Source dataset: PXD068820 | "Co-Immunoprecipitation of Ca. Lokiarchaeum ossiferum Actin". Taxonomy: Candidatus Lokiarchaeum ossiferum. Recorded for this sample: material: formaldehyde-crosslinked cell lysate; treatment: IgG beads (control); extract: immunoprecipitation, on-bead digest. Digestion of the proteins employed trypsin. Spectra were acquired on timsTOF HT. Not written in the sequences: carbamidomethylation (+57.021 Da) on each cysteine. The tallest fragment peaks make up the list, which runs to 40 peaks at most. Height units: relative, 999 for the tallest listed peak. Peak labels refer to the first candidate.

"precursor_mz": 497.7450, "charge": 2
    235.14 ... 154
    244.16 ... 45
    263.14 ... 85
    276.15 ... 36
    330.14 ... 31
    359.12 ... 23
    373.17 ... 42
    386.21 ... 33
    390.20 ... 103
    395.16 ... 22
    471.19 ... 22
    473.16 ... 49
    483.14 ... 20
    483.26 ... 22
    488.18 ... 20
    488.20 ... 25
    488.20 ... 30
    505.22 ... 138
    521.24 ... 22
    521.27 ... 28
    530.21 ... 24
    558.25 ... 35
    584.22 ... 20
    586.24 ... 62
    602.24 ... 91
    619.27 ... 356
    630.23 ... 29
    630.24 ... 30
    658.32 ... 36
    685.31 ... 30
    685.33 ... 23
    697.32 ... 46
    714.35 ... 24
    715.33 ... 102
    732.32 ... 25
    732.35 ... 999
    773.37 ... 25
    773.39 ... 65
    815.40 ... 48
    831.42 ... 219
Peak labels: 276.15 is y2 +EK | 390.20 is y3 +N | 505.22 is y4 +D | 619.27 is y5 +N | 732.35 is y6 +L | 831.42 is y7 +V | 263.14 is b2 +YV | 373.17 is y3-NH3 | 488.20 is y4-NH3 | 602.24 is y5-NH3 | 714.35 is y6-H2O | 715.33 is y6-NH3 | 235.14 is a2 | 359.12 is int DNE | 473.16 is int NDNE
Candidate: YVLNDNEK
P(correct): 99%
Modifications: none | Monoisotopic mass: 993.4767 Da | From protein: Phospholipase D-like domain-containing protein (NEF87_000212, A0ABY6HNF3) | Location: 47-54 | Measured neutral mass: 993.475 Da